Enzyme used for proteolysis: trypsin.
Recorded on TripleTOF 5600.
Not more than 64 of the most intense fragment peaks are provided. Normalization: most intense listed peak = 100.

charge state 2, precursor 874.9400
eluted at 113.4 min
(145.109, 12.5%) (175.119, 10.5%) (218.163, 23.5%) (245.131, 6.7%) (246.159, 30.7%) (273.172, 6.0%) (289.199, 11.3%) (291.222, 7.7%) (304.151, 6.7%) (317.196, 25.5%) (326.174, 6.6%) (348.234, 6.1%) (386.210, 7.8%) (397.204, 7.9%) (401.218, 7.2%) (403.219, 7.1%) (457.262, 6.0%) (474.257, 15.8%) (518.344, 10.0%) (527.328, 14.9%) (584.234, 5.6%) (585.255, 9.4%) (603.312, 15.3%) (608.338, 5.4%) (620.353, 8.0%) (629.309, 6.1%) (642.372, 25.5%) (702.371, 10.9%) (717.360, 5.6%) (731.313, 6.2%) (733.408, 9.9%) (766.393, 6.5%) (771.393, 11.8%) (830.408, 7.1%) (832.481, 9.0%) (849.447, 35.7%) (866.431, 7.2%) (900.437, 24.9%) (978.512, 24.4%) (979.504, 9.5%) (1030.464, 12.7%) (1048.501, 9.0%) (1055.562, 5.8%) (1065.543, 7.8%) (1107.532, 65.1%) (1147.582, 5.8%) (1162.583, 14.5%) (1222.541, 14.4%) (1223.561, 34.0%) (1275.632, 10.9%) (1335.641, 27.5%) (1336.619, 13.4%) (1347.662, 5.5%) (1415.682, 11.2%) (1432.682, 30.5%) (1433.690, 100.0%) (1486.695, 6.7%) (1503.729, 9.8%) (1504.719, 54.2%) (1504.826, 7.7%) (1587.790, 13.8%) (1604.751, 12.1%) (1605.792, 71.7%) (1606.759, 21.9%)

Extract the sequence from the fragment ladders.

The precursor ion (m/z 874.9400, charge 2+) has a neutral mass of 1747.865 Da.

Reading the y ions from the C-terminus, with water plus a proton (19.018) as the start:
y1 175.119: +156.101 = R
y(n) 603.312: +428.193 = residues left unassigned
y(n) 702.371: +99.059 = V
y(n) 849.447: +147.076 = F
y(n) 1107.532: +258.085 = possibly E + E
y(n) 1222.541: +115.009 = D
y(n) 1335.641: +113.100 = L/I
y(n) 1432.682: +97.041 = P
y(n) 1503.729: +71.047 = A
Step from the final y ion to the whole peptide (MH+): 245.14 = T with the terminal +144.10

b-ion ladder, read starting at the N-terminus, from a single proton (1.007):
b1 246.159: +245.152 = T with the terminal +144.10
b2 317.196: +71.037 = A
b4 527.328: +210.132 = a gap consistent with L/I + P
b6 771.393: +244.065 = a gap consistent with D + E
b7 900.437: +129.044 = E
b(n) 1275.632: +375.195 = residues left unassigned

Across the two ladders, b 771.393 to the complement of y 1107.532: 129.04 = E
Across the two ladders, b 1275.632 to the complement of y 603.312: 129.06 = E
Across the two ladders, b 1275.632 to the complement of y 175.119: 299.13 = residues left unassigned

Result: (itraq4)-TAPLDEEFVE[gap 299.13]R, incomplete where a mass is shown. Read L as L or I.

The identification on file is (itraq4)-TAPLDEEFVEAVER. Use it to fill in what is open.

- AVE: calculated 299.148, observed 299.13
Peptide mass: 1747.875 Da (calculated).

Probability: 0.99
Fragment ions: {"1107.532": "y9", "849.447": "y7", "246.159": "b1", "1432.682": "y12", "1335.641": "y11", "317.196": "b2", "900.437": "b7", "218.163": "a1", "603.312": "y5", "527.328": "b4", "1222.541": "y10", "145.109": "whole tag", "771.393": "b6", "289.199": "a2", "1415.682": "y12-NH3", "1275.632": "b10", "702.371": "y6", "175.119": "y1", "1503.729": "y13", "386.210": "y3-NH3", "866.431": "p-NH3(2+)", "1486.695": "y13-NH3"}